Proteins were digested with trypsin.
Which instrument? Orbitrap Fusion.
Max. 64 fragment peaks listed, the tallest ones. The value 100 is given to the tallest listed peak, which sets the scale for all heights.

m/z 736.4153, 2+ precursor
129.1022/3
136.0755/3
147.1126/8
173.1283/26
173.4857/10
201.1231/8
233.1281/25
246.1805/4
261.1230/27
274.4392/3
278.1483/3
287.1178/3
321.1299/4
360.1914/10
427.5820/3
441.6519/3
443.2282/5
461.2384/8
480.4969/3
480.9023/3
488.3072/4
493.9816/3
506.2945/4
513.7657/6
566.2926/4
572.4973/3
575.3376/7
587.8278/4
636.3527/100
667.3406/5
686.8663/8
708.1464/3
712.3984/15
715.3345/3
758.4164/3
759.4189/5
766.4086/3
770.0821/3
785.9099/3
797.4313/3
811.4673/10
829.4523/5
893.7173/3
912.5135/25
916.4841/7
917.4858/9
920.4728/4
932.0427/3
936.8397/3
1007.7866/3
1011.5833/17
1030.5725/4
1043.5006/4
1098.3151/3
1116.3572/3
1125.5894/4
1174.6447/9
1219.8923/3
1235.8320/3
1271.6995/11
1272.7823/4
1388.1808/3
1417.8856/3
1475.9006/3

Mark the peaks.
m/z 147.1126: y(1)
m/z 246.1805: y(2)
m/z 488.3072: y(4)
m/z 575.3376: y(5)
m/z 712.3984: y(6)
m/z 811.4673: y(7)
m/z 912.5135: y(8)
m/z 1011.5833: y(9)
m/z 506.2945: y(9) 2+
m/z 1174.6447: y(10)
m/z 587.8278: y(10) 2+
m/z 1271.6995: y(11)
m/z 636.3527: y(11) 2+
m/z 201.1231: b(2)
m/z 461.2384: b(4)
m/z 129.1022: y(1)-H2O
m/z 443.2282: b(4)-H2O
m/z 173.1283: a(2)
m/z 233.1281: int(PY-CO)
m/z 261.1230: int(PY)
m/z 360.1914: int(PYV)
m/z 136.0755: immonium Y

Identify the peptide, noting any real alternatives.
SLPYVTVHSELVK
Posterior probability: 90%

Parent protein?
dihydropyrimidine dehydrogenase (NADP(+)) (CHLRE_13g578750v5, A0A2K3D064), residues 382 to 394.

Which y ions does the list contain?
y1, y2, y4, y5, y6, y7, y8, y9, y10 and y11.

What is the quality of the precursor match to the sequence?
theoretical_mz=736.4114; error=+5.3 ppm.